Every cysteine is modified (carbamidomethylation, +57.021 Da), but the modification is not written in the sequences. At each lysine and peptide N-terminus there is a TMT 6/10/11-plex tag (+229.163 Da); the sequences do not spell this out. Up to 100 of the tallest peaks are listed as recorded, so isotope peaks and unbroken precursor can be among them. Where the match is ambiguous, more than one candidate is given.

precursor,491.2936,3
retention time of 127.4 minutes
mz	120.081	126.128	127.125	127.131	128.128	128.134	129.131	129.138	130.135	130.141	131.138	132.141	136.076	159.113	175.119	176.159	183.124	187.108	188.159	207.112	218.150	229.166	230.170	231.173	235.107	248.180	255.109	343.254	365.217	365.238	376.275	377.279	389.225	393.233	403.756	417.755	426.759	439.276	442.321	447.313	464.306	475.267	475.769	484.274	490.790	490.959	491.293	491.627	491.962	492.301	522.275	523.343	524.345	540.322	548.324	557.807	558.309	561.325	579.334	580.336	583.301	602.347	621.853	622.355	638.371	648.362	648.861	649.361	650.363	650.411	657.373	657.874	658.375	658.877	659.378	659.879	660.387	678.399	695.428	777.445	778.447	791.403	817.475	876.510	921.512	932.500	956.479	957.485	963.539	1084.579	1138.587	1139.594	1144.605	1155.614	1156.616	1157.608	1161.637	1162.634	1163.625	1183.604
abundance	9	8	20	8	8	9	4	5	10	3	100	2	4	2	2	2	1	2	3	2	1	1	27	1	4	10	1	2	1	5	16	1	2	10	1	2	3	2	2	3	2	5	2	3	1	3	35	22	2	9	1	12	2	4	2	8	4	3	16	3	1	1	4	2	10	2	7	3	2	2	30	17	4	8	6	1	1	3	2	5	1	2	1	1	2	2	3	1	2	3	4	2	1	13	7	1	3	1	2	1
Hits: {"YVSVRDFK": "99%"}
Formula: C63[13C]8H112N14[15N]2O17
Calculated monoisotopic mass: 1470.8600 Da
Intensity explained: 64%
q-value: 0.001
Protein: Activated RNA polymerase II transcriptional coactivator p15 (SUB1, P53999)
Protein positions: 71-78
Neutral mass: 1470.859 Da
Residues whose order the peaks leave open: V2-S3
Annotated peaks:
Imm-F: 120.081
tag reporter: 126.128
tag reporter: 127.125
tag reporter: 127.131
tag reporter: 128.128
tag reporter: 128.134
tag reporter: 129.131
tag reporter: 129.138
tag reporter: 130.135
tag reporter: 130.141
tag reporter: 131.138
tag reporter iso1: 132.141
Imm-Y: 136.076
whole tag: 230.170
whole tag iso1: 231.173
a1: 365.238
y1: 376.275
y1 iso1: 377.279
y4-NH3++: 389.225
b1: 393.233
b5++: 417.755
a2: 464.306
b6++: 475.267
b6++ iso1: 475.769
p+++: 491.293
p+++ iso1: 491.627
p+++ iso2: 491.962
y2: 523.343
y2 iso1: 524.345
y7++: 540.322
b3-H2O: 561.325
b3: 579.334
b3 iso1: 580.336
y3: 638.371
b4: 678.399
y4-NH3: 777.445
y4-NH3 iso1: 778.447
b5-NH3: 817.475
y5-NH3: 876.510
b6-NH3: 932.500
y6-NH3: 963.539

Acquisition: Organism: Homo sapiens. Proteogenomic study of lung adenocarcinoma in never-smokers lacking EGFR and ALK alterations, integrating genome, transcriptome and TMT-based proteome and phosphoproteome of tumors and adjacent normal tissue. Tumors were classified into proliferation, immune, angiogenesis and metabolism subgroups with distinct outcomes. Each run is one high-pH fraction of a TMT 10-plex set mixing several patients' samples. Sample conditions: material: lung tissue; clinical group: never-smoker lung adenocarcinoma without EGFR or ALK alteration; extract: tryptic peptides, high-pH reversed-phase fraction, global proteome; fraction: 17. Digestion was done with trypsin. Instrument: Q Exactive; fragmentation: HCD.